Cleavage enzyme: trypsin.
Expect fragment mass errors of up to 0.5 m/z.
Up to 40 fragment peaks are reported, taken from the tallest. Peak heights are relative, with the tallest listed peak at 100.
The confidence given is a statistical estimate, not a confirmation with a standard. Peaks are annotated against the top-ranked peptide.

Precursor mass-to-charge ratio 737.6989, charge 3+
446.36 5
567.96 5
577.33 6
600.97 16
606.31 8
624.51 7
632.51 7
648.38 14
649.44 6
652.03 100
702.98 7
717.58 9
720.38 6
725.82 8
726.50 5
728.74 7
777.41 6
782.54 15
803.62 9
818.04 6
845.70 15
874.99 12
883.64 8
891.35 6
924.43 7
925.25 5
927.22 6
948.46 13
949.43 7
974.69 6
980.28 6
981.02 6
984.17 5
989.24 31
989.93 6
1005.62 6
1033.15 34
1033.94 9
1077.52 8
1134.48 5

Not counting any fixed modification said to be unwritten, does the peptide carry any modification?
Modifications to report: none.

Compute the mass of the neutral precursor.
First m/z − 1.00728, then × 3: 2210.075 Da.

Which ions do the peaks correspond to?
577.33 = y5 | 606.31 = b5 | 624.51 = y12^2 | 632.51 = b11^2 | 648.38 = y6 | 649.44 = y6 M+1 | 652.03 = b12-18^2 | 777.41 = y7 | 782.54 = b14^2 | 803.62 = y15^2 | 818.04 = b15^2 | 883.64 = b16^2 | 891.35 = y8 | 924.43 = y17^2 | 948.46 = y9 | 949.43 = y9 M+1 | 989.24 = y18^2 | 1033.15 = b19^2 | 1077.52 = y10 or b9

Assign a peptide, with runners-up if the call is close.
SFEELKTELGEGNEAMSLVK
Match confidence: 0.99

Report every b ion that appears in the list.
b5, b11, b14, b15, b16 and b19.

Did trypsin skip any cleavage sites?
1 missed: after K6.